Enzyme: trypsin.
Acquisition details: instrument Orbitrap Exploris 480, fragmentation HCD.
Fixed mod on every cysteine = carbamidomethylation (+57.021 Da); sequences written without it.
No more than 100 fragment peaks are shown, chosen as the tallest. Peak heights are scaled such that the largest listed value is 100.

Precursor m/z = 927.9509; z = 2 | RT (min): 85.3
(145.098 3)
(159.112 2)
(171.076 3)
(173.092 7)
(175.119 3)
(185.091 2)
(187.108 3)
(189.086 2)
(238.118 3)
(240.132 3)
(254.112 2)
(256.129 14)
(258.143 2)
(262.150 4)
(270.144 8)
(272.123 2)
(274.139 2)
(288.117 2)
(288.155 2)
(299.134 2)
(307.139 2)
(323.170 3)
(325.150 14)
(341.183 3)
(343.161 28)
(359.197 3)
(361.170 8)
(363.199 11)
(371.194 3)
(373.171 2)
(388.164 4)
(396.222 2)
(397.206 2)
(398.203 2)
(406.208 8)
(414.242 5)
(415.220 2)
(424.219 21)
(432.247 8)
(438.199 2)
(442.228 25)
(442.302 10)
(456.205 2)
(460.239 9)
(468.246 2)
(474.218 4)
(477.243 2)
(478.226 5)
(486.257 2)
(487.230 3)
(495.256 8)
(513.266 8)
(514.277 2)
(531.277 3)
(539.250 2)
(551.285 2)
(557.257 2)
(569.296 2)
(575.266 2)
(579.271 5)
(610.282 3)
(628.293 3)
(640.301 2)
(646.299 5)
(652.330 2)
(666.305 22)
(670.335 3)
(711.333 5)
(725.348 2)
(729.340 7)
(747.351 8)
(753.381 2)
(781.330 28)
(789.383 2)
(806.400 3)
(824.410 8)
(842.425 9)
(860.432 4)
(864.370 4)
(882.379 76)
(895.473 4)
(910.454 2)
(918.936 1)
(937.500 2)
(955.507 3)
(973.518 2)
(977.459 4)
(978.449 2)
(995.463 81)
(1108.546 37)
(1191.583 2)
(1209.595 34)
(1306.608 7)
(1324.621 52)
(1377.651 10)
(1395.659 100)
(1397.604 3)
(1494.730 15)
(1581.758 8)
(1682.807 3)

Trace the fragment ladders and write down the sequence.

Taking the precursor at m/z 927.9509 with its charge of 2+, we get a neutral mass of 1853.887 Da.

Starting from water plus a proton (19.018), the y series reads from the C-terminus:
y1 175.119: +156.101 = R
y2 262.150: +87.031 = S
y3 363.199: +101.049 = T
y4 478.226: +115.027 = D
y5 579.271: +101.045 = T
y6 666.305: +87.034 = S
y7 781.330: +115.025 = D
y8 882.379: +101.049 = T
y9 995.463: +113.084 = L/I
y10 1108.546: +113.083 = L/I
y11 1209.595: +101.049 = T
y12 1324.621: +115.026 = D
y13 1395.659: +71.038 = A
y14 1494.730: +99.071 = V
y15 1581.758: +87.028 = S
y16 1682.807: +101.049 = T
The last y ion falls 172.09 short of MH+, which corresponds to maybe A + T; order not shown

b-ion series, N-terminus onward, starting at 1.007 (a proton):
b2 173.092: +172.085 = maybe A + T; order not shown
b3 274.139: +101.047 = T
b4 361.170: +87.031 = S
b5 460.239: +99.069 = V
b6 531.277: +71.038 = A
b7 646.299: +115.022 = D
b8 747.351: +101.052 = T
b9 860.432: +113.081 = L/I
b10 973.518: +113.086 = L/I

Sequence with mass gaps: [172.085]TSVADTLLTDSTDTSR. Any L could be I.

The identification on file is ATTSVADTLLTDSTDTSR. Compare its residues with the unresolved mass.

172.085 Da is AT, whose residues add up to 172.085.
The whole peptide comes to 1853.885 Da, against 1853.887 measured.

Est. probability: 0.99
Matched peaks:
1395.659	y13
995.463	y9
882.379	y8
1324.621	y12
1108.546	y10
1209.595	y11
781.330	y7
343.161	b4-H2O
442.228	b5-H2O
666.305	y6
1494.730	y14
256.129	b3-H2O
363.199	y3
460.239	b5
842.425	b9-H2O
1581.758	y15
513.266	b6-H2O
361.170	b4
747.351	b8
270.144	internal TSV-H2O
432.247	a5
173.092	b2
729.340	b8-H2O
1306.608	y12-H2O
478.226	y4
646.299	b7
579.271	y5
860.432	b9
262.150	y2
977.459	y9-H2O
864.370	y8-H2O
175.119	y1
955.507	b10-H2O
171.076	internal TS-H2O
531.277	b6
1682.807	y16
145.098	a2
187.108	internal SV
628.293	b7-H2O
240.132	internal SVA-H2O
1191.583	y11-H2O
373.171	internal SVAD
274.139	b3
973.518	b10
288.155	internal TSV
189.086	internal TS
288.117	internal ADT
159.112	internal SV-CO
258.143	internal SVA
918.936	prec-H2O(2+)